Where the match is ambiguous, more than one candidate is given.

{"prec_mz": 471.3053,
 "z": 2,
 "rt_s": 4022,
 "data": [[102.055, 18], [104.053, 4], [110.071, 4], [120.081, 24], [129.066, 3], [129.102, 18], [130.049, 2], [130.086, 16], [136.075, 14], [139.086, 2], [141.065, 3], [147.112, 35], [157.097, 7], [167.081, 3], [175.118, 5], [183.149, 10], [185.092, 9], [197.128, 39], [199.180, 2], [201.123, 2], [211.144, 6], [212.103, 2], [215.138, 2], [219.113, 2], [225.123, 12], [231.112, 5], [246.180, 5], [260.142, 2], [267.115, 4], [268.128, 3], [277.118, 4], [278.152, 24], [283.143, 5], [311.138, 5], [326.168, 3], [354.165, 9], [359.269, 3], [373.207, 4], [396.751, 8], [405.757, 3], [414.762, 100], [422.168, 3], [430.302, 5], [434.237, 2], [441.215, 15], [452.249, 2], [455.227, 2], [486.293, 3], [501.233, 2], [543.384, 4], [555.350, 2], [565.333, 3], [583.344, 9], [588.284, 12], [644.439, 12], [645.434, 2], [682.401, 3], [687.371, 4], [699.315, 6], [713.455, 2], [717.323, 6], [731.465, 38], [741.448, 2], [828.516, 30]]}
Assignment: IPSTLALVK
Posterior probability: 0.99
Next best: none
Chemical formula: C44H80N10O12 | Precursor error: +0.3 ppm | Bond coverage: 7 of 8 | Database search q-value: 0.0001 | From protein: 3-hydroxyacyl-CoA dehydrogenase (Mp_5g06190, A0AAF6BFH7) | Protein's organism: Marchantia polymorpha | Residues the ladder does not order: S3-T4
What each peak is:
- 129.102: y(1)-H2O
- 130.086: y(1)-NH3
- 147.112: y(1)
- 157.097: internal PS-CO
- 167.081: internal PS-H2O
- 183.149: a(2)
- 185.092: internal PS
- 197.128: internal TL-H2O
- 211.144: b(2)
- 215.138: internal TL
- 246.180: y(2)
- 373.207: internal STLA
- 405.757: y(8)-H2O^2+
- 414.762: y(8)^2+
- 430.302: y(4)
- 543.384: y(5)
- 555.350: a(6)
- 565.333: b(6)-H2O
- 583.344: b(6)
- 713.455: y(7)-H2O
- 731.465: y(7)
- 828.516: y(8)

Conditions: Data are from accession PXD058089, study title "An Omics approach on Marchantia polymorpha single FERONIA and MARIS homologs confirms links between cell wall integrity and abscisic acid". Origin (species): Marchantia polymorpha. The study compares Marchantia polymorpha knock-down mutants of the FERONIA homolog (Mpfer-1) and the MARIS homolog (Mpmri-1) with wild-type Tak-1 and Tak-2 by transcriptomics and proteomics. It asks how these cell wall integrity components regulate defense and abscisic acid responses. The sample: run type: fraction series; material: thallus with rhizoids; pooled conditions: Tak-1, Tak-2, Mpfer-1, Mpmri-1; extract: strong cation exchange fractionation; fraction: SCX fraction 7. Protease: trypsin. Setup: Q Exactive Plus, HCD.